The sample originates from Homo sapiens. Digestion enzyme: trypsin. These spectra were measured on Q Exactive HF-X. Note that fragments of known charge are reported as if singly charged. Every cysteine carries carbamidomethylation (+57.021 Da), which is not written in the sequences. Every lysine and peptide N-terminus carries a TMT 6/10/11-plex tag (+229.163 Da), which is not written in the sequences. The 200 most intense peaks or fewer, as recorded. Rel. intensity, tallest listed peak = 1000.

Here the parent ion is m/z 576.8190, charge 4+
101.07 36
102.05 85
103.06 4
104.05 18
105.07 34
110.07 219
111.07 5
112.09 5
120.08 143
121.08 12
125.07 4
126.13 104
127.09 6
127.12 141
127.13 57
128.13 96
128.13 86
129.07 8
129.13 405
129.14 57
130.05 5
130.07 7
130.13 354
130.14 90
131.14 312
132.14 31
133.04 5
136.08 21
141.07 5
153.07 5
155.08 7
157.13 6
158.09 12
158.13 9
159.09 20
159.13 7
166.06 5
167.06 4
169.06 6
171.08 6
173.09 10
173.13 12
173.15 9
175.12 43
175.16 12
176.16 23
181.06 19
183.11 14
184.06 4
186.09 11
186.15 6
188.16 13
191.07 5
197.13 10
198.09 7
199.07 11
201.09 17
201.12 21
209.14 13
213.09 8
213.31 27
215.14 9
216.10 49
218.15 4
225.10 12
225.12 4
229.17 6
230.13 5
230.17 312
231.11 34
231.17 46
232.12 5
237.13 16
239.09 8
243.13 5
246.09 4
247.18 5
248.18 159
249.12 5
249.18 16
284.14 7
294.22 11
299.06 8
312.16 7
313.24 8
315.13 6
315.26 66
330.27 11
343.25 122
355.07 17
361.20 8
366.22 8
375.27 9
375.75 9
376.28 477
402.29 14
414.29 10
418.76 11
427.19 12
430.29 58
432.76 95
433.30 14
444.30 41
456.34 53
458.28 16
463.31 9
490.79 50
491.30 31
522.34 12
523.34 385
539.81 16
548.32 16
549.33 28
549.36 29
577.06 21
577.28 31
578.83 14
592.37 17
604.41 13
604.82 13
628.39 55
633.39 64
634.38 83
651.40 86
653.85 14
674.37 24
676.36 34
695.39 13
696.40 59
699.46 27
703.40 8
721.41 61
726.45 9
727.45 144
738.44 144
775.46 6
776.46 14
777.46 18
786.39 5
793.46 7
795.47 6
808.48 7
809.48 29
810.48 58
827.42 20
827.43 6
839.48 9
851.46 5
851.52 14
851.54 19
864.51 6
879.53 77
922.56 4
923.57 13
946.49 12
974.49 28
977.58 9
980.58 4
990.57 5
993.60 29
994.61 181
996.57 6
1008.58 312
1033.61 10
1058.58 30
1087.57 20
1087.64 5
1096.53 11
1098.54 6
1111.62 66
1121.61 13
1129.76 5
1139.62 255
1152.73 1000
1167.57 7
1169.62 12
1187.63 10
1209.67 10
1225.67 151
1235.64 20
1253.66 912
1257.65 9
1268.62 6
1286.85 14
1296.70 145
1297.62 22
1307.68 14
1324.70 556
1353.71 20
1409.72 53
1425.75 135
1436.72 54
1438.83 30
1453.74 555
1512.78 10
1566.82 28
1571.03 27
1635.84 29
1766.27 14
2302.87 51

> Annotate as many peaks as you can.
101.07	Q immonium
102.05	E immonium
103.06	E immonium isotope
104.05	M immonium
120.08	F immonium
121.08	F immonium isotope
126.13	tag reporter
127.12	tag reporter
127.13	tag reporter
128.13	tag reporter
128.13	tag reporter
129.13	tag reporter
129.14	tag reporter
130.13	tag reporter
130.14	tag reporter
131.14	tag reporter
132.14	tag reporter isotope
136.08	Y immonium
158.09	internal NA-CO
173.09	internal AE-CO
173.13	internal IS-CO
183.11	internal IS-H2O
186.09	internal NA
198.09	internal SQ-H2O
201.09	internal AE
201.12	internal IS
215.14	internal EI-CO
216.10	internal SQ
225.12	internal EI-H2O
230.17	tag ion
231.17	tag ion isotope
243.13	internal EI
246.09	internal MN
294.22	b1++
315.13	internal NAE
375.75	b2++
376.28	y1+
523.34	y2+
633.39	y3-H2O+
634.38	y3-NH3+
651.40	y3+
653.85	b7-H2O++
721.41	y4-NH3+
738.44	y4+
827.43	b10++
851.52	y5+
851.54	a3+
879.53	b3+
980.58	a4+
990.57	b4-H2O+
1008.58	b4+
1111.62	a5+
1121.61	b5-H2O+
1139.62	b5+
1225.67	a6+
1253.66	b6+
1296.70	a7+
1307.68	b7-NH3+
1324.70	b7+
1425.75	a8+
1436.72	b8-NH3+
1453.74	b8+
1566.82	b9+
1635.84	b10-H2O+

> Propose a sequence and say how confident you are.
KYEEMNAEISQFK
Estimated confidence: 99%
Lower-ranked matches: none

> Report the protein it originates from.
Guanylate-binding protein 6 (GBP6, Q6ZN66), residues 567 to 579.